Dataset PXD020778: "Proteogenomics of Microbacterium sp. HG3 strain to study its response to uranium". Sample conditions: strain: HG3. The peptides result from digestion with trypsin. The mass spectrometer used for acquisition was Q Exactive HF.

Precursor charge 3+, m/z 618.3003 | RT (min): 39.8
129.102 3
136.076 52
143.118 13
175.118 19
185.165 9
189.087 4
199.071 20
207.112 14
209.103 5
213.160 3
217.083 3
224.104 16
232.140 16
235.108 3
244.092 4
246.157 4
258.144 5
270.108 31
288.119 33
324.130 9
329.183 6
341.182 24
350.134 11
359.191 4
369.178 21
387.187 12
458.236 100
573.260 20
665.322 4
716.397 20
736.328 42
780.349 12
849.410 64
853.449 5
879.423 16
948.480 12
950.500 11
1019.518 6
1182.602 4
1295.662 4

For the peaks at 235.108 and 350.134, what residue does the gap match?
A residue mass of 115.027, that of aspartate (D), matches the observed gap of 115.026.

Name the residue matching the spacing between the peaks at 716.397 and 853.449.
Measured gap 137.052 versus residue mass 137.059: a match to histidine (H).

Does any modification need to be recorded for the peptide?
No, none.

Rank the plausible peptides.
{"YADAHLMTPHGELLER": "90%"}

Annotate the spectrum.
  136.076 immonium Y
  716.397 y6+
  175.118 y1+
  207.112 a2+
  350.134 b3+
  950.500 y8+
  324.130 internal DAH
  853.449 y7+
  1182.602 y10+
  1295.662 y11+
  235.108 b2+
Looks chimeric with: ESAVLYDPEGR (2+, m/z 618.30): b2+ 217.083, y2+ 232.140, b3+ 288.119, b4+ 387.187, y4+ 458.236, y5+ 573.260, y6+ 736.328, y7+ 849.410, y8+ 948.480, y9+ 1019.518